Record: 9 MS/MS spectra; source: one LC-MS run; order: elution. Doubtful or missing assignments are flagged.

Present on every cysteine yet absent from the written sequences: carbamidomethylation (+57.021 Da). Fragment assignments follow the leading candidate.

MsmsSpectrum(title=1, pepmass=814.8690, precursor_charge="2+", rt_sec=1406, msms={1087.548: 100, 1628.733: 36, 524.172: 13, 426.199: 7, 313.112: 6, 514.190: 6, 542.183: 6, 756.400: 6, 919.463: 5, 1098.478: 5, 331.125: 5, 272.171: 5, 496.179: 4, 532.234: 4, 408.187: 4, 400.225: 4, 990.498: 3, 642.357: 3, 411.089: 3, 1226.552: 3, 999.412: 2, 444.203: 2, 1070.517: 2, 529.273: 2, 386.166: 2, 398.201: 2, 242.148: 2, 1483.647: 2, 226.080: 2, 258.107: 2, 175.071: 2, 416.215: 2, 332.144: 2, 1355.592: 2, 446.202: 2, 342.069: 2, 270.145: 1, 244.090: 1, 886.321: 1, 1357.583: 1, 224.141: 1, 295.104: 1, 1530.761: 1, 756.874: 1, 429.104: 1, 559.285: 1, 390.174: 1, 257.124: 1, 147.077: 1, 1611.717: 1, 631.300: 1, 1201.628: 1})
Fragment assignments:
| m/z | ion |
|---|---|
| 1087.55 | y9 |
| 1628.73 | p |
| 524.17 | b5-H2O |
| 514.19 | a5 |
| 542.18 | b5 |
| 756.40 | y6 |
| 919.46 | y7 |
| 331.13 | b4-H3PO4 |
| 272.17 | y2 |
| 400.23 | y3 |
| 990.50 | y8 |
| 642.36 | y5 |
| 411.09 | b4-H2O |
| 444.20 | b5-H3PO4 |
| 1070.52 | y9-NH3 |
| 529.27 | y4 |
| 258.11 | int EQ |
| 175.07 | b2 |
| 446.20 | int PAYN |
| 342.07 | b3 |
| 244.09 | b3-H3PO4 |
| 1357.58 | b12 |
| 429.10 | b4 |
| 559.29 | int PAYNL |
| 147.08 | a2 |
Ranked matches:
1. SSS(ph)SIPAYNLEQPR, probability 85%
2. S(ph)SSSIPAYNLEQPR, probability 10%
3. SS(ph)SSIPAYNLEQPR, probability 5%
These differ only in where the modification sits.
Chemical formula: C66H106N19O27P | Calculated monoisotopic mass: 1627.7243 Da | Share of listed intensity explained: 77% | Measured neutral mass: 1627.723 Da

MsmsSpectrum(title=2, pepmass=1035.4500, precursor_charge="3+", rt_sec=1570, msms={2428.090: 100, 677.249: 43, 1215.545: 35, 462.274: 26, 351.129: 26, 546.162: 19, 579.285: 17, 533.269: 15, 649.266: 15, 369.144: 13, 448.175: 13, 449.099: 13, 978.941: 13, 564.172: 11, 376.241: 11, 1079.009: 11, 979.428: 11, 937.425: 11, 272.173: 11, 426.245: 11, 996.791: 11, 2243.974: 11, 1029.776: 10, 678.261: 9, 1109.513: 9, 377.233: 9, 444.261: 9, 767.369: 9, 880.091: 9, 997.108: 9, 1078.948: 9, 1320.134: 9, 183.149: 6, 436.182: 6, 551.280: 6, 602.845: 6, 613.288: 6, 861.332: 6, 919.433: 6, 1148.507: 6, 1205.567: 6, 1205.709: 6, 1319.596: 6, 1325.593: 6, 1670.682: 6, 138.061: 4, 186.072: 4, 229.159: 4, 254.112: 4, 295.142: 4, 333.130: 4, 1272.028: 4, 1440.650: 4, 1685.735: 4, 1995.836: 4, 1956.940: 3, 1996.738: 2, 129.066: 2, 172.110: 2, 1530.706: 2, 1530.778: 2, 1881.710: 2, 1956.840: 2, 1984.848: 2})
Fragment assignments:
| m/z | ion |
|---|---|
| 2428.09 | y24 |
| 677.25 | b6 |
| 546.16 | b5-H2O |
| 579.29 | b6-H3PO4 |
| 369.14 | b4-H3PO4 |
| 449.10 | b4-H2O |
| 978.94 | y19²⁺ |
| 564.17 | b5 |
| 1079.01 | y21²⁺ |
| 937.43 | b10-H3PO4 |
| 272.17 | y2 |
| 2243.97 | y22 |
| 1029.78 | p-NH3³⁺ |
| 1109.51 | y11 |
| 767.37 | y7 |
| 861.33 | b8 |
| 1148.51 | b11 |
| 1319.60 | y26²⁺ |
| 1325.59 | y13 |
| 1440.65 | y14 |
| 1995.84 | b19 |
| 1956.84 | y19 |
| 1984.85 | b20-H3PO4 |
Ranked matches:
1. (pyro)-QTSS(ph)PLPSSSLGTQTEDTDSPASGETAHPR, probability 55%
2. (pyro)-QT(ph)SSPLPSSSLGTQTEDTDSPASGETAHPR, probability 25%
3. (pyro)-QTS(ph)SPLPSSSLGTQTEDTDSPASGETAHPR, probability 10%
These differ only in where the modification sits.
Measured neutral mass: 3103.328 Da

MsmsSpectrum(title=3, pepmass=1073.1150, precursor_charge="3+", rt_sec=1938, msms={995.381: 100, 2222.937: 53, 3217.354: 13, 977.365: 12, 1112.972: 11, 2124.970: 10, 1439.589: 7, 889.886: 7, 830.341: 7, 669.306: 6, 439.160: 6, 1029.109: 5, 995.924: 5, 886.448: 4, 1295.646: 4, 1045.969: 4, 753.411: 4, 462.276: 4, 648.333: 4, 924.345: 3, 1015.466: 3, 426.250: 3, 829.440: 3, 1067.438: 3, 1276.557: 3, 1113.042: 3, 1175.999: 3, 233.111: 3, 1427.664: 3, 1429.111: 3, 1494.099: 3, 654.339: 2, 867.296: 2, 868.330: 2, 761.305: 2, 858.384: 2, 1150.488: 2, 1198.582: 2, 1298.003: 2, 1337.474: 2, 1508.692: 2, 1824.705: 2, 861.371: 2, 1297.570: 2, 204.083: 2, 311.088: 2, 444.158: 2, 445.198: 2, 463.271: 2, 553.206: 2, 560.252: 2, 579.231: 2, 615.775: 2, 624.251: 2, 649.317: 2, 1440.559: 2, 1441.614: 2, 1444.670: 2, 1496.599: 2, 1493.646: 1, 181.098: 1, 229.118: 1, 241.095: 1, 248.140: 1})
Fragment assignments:
| m/z | ion |
|---|---|
| 995.38 | b11 |
| 2222.94 | y22 |
| 977.37 | b11-H2O |
| 2124.97 | y22-H3PO4 |
| 1439.59 | b15 |
| 889.89 | y18²⁺ |
| 439.16 | b3 |
| 886.45 | y8 |
| 1295.65 | y13 |
| 648.33 | y13²⁺ |
| 924.35 | b10 |
| 829.44 | y7 |
| 1067.44 | p-NH3³⁺ |
| 1176.00 | y24²⁺ |
| 233.11 | y2 |
| 1198.58 | y12 |
| 1824.71 | b20-H3PO4 |
| 861.37 | y17²⁺ |
| 1297.57 | y27²⁺ |
| 553.21 | b5 |
| 624.25 | b6 |
| 1496.60 | b16 |
| 1493.65 | b32-H3PO4²⁺ |
| 229.12 | int EV |
Ranked matches:
1. M(ox)YQGGAGGEGAPPSYGGSDS(ph)PPSGAGPKIEEVD, probability 65%
2. M(ox)YQGGAGGEGAPPSYGGS(ph)DSPPSGAGPKIEEVD, probability 20%
These differ only in where the modification sits.
Measured neutral mass: 3216.323 Da

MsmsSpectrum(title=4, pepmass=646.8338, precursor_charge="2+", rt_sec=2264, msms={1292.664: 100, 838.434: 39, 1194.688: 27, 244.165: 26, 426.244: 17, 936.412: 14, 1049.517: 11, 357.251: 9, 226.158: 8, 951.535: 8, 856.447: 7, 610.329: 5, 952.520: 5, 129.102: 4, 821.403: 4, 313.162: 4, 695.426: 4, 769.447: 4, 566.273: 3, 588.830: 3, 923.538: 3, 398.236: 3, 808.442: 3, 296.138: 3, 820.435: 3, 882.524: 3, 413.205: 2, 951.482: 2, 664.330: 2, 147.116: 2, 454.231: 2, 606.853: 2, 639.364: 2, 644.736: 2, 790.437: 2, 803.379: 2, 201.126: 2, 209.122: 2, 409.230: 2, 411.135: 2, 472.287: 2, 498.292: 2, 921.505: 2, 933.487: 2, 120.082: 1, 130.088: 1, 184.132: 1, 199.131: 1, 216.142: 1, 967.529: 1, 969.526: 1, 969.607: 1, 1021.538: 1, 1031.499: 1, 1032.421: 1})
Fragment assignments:
| m/z | ion |
|---|---|
| 1292.66 | p |
| 838.43 | b8-H3PO4 |
| 244.17 | y2 |
| 426.24 | b4-H3PO4 |
| 936.41 | b8 |
| 1049.52 | b9 |
| 357.25 | y3 |
| 951.54 | b9-H3PO4 |
| 610.33 | b6-H3PO4 |
| 952.52 | y9-NH3 |
| 129.10 | y1-H2O |
| 821.40 | b7 |
| 313.16 | b3-H3PO4 |
| 769.45 | y7 |
| 882.52 | y8 |
| 413.21 | int PSLD |
| 803.38 | b7-H2O |
| 411.14 | b3 |
| 130.09 | y1-NH3 |
| 1031.50 | b9-H2O |
Ranked matches:
1. RS(ph)SLPSLDLPK, probability 99%
Chemical formula: C53H94N15O20P | Calculated monoisotopic mass: 1291.6537 Da | Share of listed intensity explained: 72% | Measured neutral mass: 1291.653 Da

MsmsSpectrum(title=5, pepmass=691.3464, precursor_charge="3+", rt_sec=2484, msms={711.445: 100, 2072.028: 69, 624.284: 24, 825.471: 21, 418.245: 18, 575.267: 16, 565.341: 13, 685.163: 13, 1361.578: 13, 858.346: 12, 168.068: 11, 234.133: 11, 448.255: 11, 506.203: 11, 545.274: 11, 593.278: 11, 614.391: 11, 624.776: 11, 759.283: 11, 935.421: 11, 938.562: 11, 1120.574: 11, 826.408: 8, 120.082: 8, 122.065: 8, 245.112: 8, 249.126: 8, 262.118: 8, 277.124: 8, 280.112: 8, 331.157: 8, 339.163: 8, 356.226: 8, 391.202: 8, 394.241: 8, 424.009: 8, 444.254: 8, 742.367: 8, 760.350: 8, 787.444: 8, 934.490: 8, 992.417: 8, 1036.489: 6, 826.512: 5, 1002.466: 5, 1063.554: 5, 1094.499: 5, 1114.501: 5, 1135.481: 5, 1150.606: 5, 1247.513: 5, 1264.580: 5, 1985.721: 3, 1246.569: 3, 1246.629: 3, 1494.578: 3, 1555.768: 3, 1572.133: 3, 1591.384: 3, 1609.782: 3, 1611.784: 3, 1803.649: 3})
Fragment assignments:
| m/z | ion |
|---|---|
| 711.45 | y7 |
| 2072.03 | p |
| 624.28 | b11²⁺ |
| 825.47 | y8 |
| 1361.58 | b12 |
| 858.35 | b8 |
| 614.39 | y6 |
| 759.28 | b7 |
| 938.56 | y9 |
| 120.08 | imm F |
| 331.16 | b7-H3PO4²⁺ |
| 356.23 | y7²⁺ |
| 1036.49 | b10-H3PO4 |
Ranked matches:
1. GGS(ph)PKHDVFELNPPATVVK, probability 90%
Chemical formula: C90H143N24O30P | Calculated monoisotopic mass: 2071.0140 Da | Share of listed intensity explained: 45% | Measured neutral mass: 2071.017 Da

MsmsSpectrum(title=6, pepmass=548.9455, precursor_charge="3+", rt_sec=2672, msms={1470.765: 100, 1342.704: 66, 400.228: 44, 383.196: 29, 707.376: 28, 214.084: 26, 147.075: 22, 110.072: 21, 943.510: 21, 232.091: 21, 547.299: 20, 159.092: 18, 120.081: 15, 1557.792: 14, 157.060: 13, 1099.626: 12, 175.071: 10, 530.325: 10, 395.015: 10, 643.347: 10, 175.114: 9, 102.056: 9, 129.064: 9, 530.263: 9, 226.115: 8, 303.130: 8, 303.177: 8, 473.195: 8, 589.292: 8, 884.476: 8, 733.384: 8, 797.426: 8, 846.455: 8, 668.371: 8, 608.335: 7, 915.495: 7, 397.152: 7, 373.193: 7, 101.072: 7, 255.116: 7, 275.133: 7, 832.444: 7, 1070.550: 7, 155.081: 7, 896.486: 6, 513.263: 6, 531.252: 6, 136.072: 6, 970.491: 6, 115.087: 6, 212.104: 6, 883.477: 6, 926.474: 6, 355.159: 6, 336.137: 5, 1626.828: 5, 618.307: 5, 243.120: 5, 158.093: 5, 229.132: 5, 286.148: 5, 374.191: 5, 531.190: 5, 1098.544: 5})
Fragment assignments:
| m/z | ion |
|---|---|
| 1470.77 | y14 |
| 1342.70 | y12 |
| 400.23 | y4 |
| 707.38 | y13²⁺ |
| 214.08 | b3-H2O |
| 147.08 | a2 |
| 943.51 | y8 |
| 232.09 | b3 |
| 547.30 | y5 |
| 159.09 | imm W |
| 120.08 | imm F |
| 1557.79 | y15 |
| 157.06 | b2-H2O |
| 1099.63 | y9 |
| 175.07 | b2 |
| 643.35 | y11²⁺ |
| 530.26 | y5-NH3 |
| 303.13 | b4 |
| 303.18 | y3 |
| 733.38 | y6 |
| 846.46 | y7 |
| 275.13 | a4 |
| 155.08 | int PG |
| 926.47 | y8-NH3 |
| 158.09 | y1-NH3 |
| 229.13 | y2-NH3 |
| 286.15 | y3-NH3 |
| 1098.54 | b11 |
Ranked matches:
1. SSGAGADRPLWFPGAR, probability 99%
Chemical formula: C73H109N23O21 | Calculated monoisotopic mass: 1643.8168 Da | Share of listed intensity explained: 64% | Measured neutral mass: 1643.815 Da

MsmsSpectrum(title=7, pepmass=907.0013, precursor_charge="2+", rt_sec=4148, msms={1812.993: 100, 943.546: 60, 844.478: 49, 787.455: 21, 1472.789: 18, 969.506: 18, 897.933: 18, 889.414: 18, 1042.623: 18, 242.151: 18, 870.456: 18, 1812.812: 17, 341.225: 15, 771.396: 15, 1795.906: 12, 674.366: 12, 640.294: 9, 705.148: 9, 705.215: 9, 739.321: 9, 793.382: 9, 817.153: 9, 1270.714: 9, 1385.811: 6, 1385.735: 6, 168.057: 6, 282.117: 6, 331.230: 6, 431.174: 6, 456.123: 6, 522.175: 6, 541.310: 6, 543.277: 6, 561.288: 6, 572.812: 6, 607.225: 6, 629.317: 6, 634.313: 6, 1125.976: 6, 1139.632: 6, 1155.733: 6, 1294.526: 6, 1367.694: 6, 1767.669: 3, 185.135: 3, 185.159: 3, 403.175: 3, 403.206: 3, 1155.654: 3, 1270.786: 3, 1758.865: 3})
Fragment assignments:
| m/z | ion |
|---|---|
| 1812.99 | p |
| 943.55 | y9 |
| 844.48 | y8 |
| 787.46 | y7 |
| 1472.79 | y14 |
| 969.51 | b10 |
| 1042.62 | y10 |
| 242.15 | b3 |
| 870.46 | b9 |
| 341.23 | b4 |
| 771.40 | b8 |
| 674.37 | y6 |
| 640.29 | b7-H2O |
| 1270.71 | y12 |
| 1385.74 | y13 |
| 331.23 | y3 |
| 431.17 | int SDDL |
| 543.28 | b6 |
| 561.29 | y5 |
| 1139.63 | b12 |
Ranked matches:
1. GALVSDDLVVGIIDDALK, probability 99%
Chemical formula: C80H137N19O28 | Calculated monoisotopic mass: 1811.9880 Da | Share of listed intensity explained: 66% | Measured neutral mass: 1811.988 Da

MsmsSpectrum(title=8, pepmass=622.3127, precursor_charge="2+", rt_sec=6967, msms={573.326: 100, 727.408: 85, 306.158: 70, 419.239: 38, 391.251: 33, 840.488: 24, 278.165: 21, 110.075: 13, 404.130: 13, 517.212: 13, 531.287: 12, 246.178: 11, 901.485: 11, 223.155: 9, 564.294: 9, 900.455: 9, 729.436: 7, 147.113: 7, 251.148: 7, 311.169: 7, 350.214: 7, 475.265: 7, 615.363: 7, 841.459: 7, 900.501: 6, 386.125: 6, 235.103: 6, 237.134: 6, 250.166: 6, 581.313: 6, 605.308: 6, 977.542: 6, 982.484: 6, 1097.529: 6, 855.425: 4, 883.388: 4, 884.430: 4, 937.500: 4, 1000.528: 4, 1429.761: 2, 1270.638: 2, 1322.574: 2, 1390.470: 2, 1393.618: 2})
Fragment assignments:
| m/z | ion |
|---|---|
| 573.33 | p-H3PO4²⁺ |
| 727.41 | y7 |
| 306.16 | b3-H3PO4 |
| 419.24 | b4-H3PO4 |
| 840.49 | y8 |
| 404.13 | b3 |
| 517.21 | b4 |
| 531.29 | y5 |
| 246.18 | y2 |
| 223.16 | int HL-CO |
| 900.46 | b9-H3PO4 |
| 147.11 | y1 |
| 251.15 | int HL |
| 311.17 | int PVN |
| 350.21 | int VHL |
| 615.36 | b6-H3PO4 |
| 386.13 | b3-H2O |
| 237.13 | int VH |
| 977.54 | y9 |
| 1097.53 | b10 |
Ranked matches:
1. S(ph)VHLPVNGNVK, probability 99%
Chemical formula: C51H87N16O18P | Calculated monoisotopic mass: 1242.6122 Da | Share of listed intensity explained: 72% | Measured neutral mass: 1242.611 Da

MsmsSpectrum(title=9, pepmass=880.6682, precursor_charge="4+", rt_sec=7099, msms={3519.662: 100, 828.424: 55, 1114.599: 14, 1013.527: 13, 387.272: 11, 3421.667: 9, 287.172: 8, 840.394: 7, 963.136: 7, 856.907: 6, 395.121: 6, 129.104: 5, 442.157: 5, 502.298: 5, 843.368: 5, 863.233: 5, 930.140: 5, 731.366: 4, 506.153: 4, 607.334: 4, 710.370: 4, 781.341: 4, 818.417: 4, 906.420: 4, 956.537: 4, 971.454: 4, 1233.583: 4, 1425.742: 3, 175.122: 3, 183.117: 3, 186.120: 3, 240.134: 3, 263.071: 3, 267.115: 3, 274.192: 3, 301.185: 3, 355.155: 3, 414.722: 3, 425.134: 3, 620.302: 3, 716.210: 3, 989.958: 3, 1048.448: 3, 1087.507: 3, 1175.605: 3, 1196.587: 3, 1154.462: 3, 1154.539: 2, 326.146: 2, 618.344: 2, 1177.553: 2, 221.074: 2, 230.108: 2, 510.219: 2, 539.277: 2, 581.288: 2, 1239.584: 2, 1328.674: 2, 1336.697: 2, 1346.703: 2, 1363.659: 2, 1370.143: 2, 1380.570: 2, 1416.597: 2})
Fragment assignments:
| m/z | ion |
|---|---|
| 3519.66 | p |
| 828.42 | y7 |
| 1114.60 | y10 |
| 1013.53 | y9 |
| 387.27 | y3 |
| 287.17 | int TGK |
| 442.16 | b4-CH4SO |
| 502.30 | y4 |
| 731.37 | y6 |
| 506.15 | b4 |
| 607.33 | y11²⁺ |
| 781.34 | b13-NH3²⁺ |
| 1233.58 | b23-H3PO4²⁺ |
| 1425.74 | y13 |
| 175.12 | y1 |
| 263.07 | b2 |
| 274.19 | y2 |
| 414.72 | y7²⁺ |
| 1154.54 | b21-H3PO4²⁺ |
| 1328.67 | y12 |
Ranked matches:
1. DM(ox)DQKPLGS(ph)PKRENVDSTPDVTGKPNDDLVR, probability 50%
2. DM(ox)DQKPLGSPKRENVDST(ph)PDVTGKPNDDLVR, probability 20%
3. DM(ox)DQKPLGSPKRENVDS(ph)TPDVTGKPNDDLVR, probability 20%
These differ only in where the modification sits.
Measured neutral mass: 3518.644 Da

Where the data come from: Sample conditions: organism: Physcomitrella patens. Enzyme used for proteolysis: trypsin. Acquisition instrument: TripleTOF 5600.